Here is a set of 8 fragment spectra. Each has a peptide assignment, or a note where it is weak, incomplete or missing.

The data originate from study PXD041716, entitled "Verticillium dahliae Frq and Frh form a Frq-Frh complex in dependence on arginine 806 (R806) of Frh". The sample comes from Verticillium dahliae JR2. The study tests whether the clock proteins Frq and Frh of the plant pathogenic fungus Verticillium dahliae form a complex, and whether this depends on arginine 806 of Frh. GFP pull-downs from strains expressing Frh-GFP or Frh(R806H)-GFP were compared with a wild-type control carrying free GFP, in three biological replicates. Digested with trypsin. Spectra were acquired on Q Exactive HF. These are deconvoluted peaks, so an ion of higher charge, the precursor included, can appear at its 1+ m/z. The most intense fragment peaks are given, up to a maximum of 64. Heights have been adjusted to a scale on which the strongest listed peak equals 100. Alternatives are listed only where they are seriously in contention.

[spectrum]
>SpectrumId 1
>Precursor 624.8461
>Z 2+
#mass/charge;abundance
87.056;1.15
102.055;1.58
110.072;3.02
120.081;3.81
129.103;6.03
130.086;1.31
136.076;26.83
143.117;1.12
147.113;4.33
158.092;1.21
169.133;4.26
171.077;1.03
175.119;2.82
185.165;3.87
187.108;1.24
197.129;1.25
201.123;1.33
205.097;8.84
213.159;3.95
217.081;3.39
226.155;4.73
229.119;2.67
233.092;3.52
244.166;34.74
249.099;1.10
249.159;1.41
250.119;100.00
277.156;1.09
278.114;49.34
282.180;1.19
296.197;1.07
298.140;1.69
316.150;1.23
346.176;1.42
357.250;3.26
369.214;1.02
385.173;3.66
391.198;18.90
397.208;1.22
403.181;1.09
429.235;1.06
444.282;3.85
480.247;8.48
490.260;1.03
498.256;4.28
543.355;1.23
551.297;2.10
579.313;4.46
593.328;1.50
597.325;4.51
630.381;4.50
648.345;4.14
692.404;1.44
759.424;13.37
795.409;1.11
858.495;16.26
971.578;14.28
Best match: (+57.02)-GYLVESVSIPK
Confidence: 70%
Competing matches: nothing close
Fragment annotation: 87.06 [a1]; 102.06 [E immonium]; 129.10 [y1-H2O]; 130.09 [y1-NH3]; 136.08 [Y immonium]; 147.11 [y1]; 185.17 [int LV-CO]; 187.11 [int SV]; 201.12 [int SI]; 213.16 [int LV]; 217.08 [int ES]; 226.16 [y2-H2O]; 229.12 [int VE]; 244.17 [y2]; 249.16 [int YL-CO]; 250.12 [a2]; 277.16 [int YL]; 278.11 [b2]; 298.14 [int VES-H2O]; 316.15 [int VES]; 357.25 [y3]; 391.20 [b3]; 403.18 [int ESVS]; 429.24 [int LVES]; 444.28 [y4]; 543.36 [y5]; 630.38 [y6]; 759.42 [y7]; 858.50 [y8]; 971.58 [y9]

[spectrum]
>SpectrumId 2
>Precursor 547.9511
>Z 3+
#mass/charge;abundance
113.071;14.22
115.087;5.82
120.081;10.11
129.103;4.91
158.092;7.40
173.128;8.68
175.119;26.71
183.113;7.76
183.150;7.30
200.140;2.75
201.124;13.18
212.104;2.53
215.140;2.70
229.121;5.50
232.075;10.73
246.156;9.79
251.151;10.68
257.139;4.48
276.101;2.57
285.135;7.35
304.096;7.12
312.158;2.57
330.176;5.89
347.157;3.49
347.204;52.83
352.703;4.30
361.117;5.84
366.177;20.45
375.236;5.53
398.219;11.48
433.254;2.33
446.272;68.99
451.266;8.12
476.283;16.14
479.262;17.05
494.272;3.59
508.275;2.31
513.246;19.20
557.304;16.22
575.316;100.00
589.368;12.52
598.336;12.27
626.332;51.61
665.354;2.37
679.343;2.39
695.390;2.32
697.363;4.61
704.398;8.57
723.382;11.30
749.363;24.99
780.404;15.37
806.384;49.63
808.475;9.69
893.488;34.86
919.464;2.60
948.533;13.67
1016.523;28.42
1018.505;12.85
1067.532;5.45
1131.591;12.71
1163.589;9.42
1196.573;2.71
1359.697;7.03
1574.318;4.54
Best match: no reliable match

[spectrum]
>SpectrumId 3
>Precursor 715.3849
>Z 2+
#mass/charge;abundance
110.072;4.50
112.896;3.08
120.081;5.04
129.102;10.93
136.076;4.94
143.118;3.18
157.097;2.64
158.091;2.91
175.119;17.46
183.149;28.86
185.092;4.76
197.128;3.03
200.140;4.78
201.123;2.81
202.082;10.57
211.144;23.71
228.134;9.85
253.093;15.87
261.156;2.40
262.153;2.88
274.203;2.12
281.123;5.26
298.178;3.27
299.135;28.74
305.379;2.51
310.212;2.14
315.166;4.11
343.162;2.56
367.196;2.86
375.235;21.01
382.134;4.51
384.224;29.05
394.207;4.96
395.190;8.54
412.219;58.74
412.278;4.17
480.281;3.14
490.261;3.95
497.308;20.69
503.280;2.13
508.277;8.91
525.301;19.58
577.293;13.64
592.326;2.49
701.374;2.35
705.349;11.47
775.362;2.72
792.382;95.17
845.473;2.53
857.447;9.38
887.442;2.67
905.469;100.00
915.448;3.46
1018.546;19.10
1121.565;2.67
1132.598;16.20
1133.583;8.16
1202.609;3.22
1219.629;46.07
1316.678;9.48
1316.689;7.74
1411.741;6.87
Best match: LPSNIISQSDLSR
Confidence: 99%
Competing matches: nothing close
Elemental formula: C60H104N18O22
Explained intensity: 84%
Backbone bonds with an ion: 12 of 12
Order not shown by the fragments: none
Fragment annotation: 157.10 [int PS-CO]; 158.09 [y1-NH3]; 175.12 [y1]; 183.15 [a2]; 185.09 [int PS]; 200.14 [int NI-CO]; 201.12 [int IS]; 202.08 [int SN]; 211.14 [b2]; 228.13 [int NI]; 262.15 [y2]; 281.12 [int PSN-H2O]; 298.18 [b3]; 299.14 [int PSN]; 315.17 [int SNI]; 375.24 [y3]; 384.22 [a4]; 394.21 [b4-H2O]; 395.19 [b4-NH3]; 412.22 [b4]; 490.26 [y4]; 497.31 [a5]; 508.28 [b5-NH3]; 525.30 [b5]; 577.29 [y5]; 705.35 [y6]; 775.36 [y7-NH3]; 792.38 [y7]; 905.47 [y8]; 1018.55 [y9]; 1132.60 [y10]; 1202.61 [y11-NH3]; 1219.63 [y11]; 1316.68 [y12]

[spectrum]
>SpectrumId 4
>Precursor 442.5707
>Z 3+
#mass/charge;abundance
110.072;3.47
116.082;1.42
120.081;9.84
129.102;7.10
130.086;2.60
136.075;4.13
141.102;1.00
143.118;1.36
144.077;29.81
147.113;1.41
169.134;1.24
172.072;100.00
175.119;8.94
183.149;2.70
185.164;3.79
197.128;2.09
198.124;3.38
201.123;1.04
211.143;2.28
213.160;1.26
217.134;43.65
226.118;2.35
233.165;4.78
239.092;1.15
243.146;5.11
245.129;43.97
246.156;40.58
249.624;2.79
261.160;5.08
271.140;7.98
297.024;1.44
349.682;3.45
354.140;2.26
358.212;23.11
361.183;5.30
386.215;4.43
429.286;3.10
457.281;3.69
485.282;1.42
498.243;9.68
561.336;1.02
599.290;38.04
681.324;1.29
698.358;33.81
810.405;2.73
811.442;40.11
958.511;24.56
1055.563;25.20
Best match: (+57.02)-GGVPFLVTHDAR
Confidence: 70%
Competing matches: nothing close
Fragment annotation: 110.07 [H immonium]; 120.08 [F immonium]; 144.08 [a2]; 169.13 [int VP-CO]; 172.07 [b2]; 175.12 [y1]; 185.16 [int LV-CO]; 197.13 [int VP]; 201.12 [int VT]; 213.16 [int LV]; 217.13 [int PF-CO]; 233.17 [int FL-CO]; 243.15 [a3]; 245.13 [int PF]; 246.16 [y2]; 249.62 [y4^2+]; 261.16 [int FL]; 271.14 [b3]; 349.68 [y6^2+]; 354.14 [int THD]; 358.21 [int PFL]; 361.18 [y3]; 457.28 [int VPFL]; 498.24 [y4]; 599.29 [y5]; 698.36 [y6]; 811.44 [y7]; 958.51 [y8]; 1055.56 [y9]

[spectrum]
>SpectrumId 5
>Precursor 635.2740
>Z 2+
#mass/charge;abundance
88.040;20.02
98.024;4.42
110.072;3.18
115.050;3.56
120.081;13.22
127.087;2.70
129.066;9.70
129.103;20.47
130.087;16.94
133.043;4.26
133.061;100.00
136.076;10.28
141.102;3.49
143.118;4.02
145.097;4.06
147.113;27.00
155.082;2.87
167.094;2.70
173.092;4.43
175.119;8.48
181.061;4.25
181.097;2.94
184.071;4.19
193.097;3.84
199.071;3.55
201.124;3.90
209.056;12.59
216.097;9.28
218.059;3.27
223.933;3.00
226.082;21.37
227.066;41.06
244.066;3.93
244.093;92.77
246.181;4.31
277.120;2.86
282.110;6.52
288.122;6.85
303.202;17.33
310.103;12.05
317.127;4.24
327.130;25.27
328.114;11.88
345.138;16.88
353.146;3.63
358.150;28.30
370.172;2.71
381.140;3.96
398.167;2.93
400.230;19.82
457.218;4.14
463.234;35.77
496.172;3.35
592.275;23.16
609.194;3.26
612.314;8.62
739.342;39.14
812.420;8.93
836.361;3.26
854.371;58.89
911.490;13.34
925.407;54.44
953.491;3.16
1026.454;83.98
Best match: DQTADFEC(+57.02)GVK
Confidence: 99%
Competing matches: nothing close
Elemental formula: C52H80N14O21S
Explained intensity: 68%
Backbone bonds with an ion: 9 of 10
Order not shown by the fragments: D1-Q2
Fragment annotation: 88.04 [a1]; 120.08 [F immonium]; 129.10 [y1-H2O]; 130.09 [y1-NH3]; 133.04 [C(cam) immonium]; 145.10 [int TA-CO]; 147.11 [y1]; 155.08 [int TA-H2O]; 173.09 [int TA]; 216.10 [a2]; 218.06 [int C(+57.02)G]; 226.08 [b2-H2O]; 227.07 [b2-NH3]; 244.09 [b2]; 246.18 [y2]; 277.12 [int FE]; 303.20 [y3]; 317.13 [int C(+57.02)GV]; 327.13 [b3-H2O]; 328.11 [b3-NH3]; 345.14 [b3]; 370.17 [y6^2+]; 398.17 [b4-H2O]; 463.23 [y4]; 592.28 [y5]; 739.34 [y6]; 836.36 [y7-H2O]; 854.37 [y7]; 925.41 [y8]; 1026.45 [y9]

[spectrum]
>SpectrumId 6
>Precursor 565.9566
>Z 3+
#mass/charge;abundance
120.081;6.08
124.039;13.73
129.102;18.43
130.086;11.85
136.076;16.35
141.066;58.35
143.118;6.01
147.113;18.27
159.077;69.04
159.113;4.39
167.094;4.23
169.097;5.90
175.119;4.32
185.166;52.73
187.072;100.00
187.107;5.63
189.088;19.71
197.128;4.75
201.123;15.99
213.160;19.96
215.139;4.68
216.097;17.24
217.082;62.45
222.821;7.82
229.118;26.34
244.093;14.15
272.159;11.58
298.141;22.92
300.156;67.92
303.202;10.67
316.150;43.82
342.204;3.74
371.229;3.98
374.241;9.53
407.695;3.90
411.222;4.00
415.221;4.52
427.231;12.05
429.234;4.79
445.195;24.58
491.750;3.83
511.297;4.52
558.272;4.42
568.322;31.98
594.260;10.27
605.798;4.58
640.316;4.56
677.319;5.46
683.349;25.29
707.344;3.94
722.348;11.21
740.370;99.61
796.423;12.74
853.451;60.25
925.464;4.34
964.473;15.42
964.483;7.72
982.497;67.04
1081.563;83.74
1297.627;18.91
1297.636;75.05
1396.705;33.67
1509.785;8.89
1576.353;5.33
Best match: GELVSEVEIGDH(+57.02)AGVK
Confidence: 70%
Competing matches: nothing close
Fragment annotation: 129.10 [y1-H2O]; 130.09 [y1-NH3]; 147.11 [y1]; 159.08 [a2]; 159.11 [int VS-CO]; 169.10 [int VS-H2O]; 185.17 [int LV-CO]; 187.07 [b2]; 187.11 [int VS]; 189.09 [int SE-CO]; 201.12 [int EV-CO]; 213.16 [int LV]; 217.08 [int SE]; 229.12 [int EV]; 272.16 [a3]; 298.14 [int VSE-H2O]; 300.16 [b3]; 303.20 [y3]; 316.15 [int VSE]; 342.20 [int ELV]; 374.24 [y4]; 415.22 [int VSEV]; 427.23 [y8^2+]; 429.23 [int ELVS]; 445.20 [int SEVE]; 491.75 [y9^2+]; 568.32 [y5]; 640.32 [y12-H2O^2+]; 683.35 [y6]; 722.35 [y7-H2O]; 740.37 [y7]; 853.45 [y8]; 964.48 [y9-H2O]; 982.50 [y9]; 1081.56 [y10]; 1297.64 [y12]; 1396.71 [y13]; 1509.79 [y14]

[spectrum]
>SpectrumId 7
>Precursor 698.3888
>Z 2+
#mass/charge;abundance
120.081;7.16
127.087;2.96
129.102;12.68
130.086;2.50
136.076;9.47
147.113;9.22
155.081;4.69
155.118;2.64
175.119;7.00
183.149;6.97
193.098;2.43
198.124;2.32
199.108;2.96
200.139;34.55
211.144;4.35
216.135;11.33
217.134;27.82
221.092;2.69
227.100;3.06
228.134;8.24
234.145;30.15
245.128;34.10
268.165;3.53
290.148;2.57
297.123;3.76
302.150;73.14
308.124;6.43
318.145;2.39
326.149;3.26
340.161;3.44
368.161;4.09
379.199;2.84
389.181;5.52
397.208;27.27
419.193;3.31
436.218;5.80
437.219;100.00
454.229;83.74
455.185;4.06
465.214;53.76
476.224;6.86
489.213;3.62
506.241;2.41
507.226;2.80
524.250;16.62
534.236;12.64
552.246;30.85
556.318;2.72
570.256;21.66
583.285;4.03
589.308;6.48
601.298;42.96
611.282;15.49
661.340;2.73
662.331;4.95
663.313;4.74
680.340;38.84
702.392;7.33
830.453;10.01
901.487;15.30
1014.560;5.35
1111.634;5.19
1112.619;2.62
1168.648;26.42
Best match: AVGGPIALVRDGDR
Confidence: 60%
Competing matches: nothing close
Fragment annotation: 175.12 [y1]; 200.14 [a3]; 228.13 [b3]; 290.15 [y2]; 556.32 [y10^2+]; 830.45 [y7]; 901.49 [y8]; 1014.56 [y9]; 1111.63 [y10]; 1168.65 [y11]

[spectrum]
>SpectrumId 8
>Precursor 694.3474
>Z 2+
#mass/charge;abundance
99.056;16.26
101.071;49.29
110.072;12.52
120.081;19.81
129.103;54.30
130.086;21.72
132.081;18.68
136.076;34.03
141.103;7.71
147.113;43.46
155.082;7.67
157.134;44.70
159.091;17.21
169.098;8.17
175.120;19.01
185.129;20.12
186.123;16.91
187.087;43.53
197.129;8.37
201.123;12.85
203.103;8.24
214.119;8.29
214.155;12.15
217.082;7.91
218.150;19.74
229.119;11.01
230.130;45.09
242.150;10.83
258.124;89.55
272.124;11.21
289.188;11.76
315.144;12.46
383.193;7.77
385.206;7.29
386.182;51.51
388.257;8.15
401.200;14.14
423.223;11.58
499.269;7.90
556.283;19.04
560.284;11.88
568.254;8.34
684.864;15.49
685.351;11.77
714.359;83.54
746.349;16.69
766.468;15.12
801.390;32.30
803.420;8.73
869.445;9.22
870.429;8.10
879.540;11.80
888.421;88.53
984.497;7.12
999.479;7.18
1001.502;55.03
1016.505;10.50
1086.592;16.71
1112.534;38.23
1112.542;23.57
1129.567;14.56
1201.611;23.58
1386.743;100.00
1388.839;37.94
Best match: AWQLSSPGHFEK at M+1
Confidence: 99%
Competing matches: nothing close
Elemental formula: C64H91N17O18
Explained intensity: 57%
Backbone bonds with an ion: 8 of 11
Order not shown by the fragments: A1-W2, P7-G8, F10-E11
Fragment annotation: 101.07 [Q immonium]; 110.07 [H immonium]; 120.08 [F immonium]; 129.10 [y1-H2O]; 130.09 [y1-NH3]; 147.11 [y1]; 155.08 [int PG]; 159.09 [W immonium]; 201.12 [int LS]; 214.16 [int QL-CO]; 230.13 [a2]; 242.15 [int QL]; 258.12 [b2]; 272.12 [int SSP]; 315.14 [int WQ]; 385.21 [int LSSP]; 386.18 [b3]; 401.20 [y7^2+]; 423.22 [y3]; 499.27 [b4]; 556.28 [y10-H2O^2+]; 560.28 [y4]; 568.25 [int PGHFE]; 714.36 [y6]; 801.39 [y7]; 888.42 [y8]; 1001.50 [y9]; 1112.53 [y10-NH3]; 1129.57 [y10]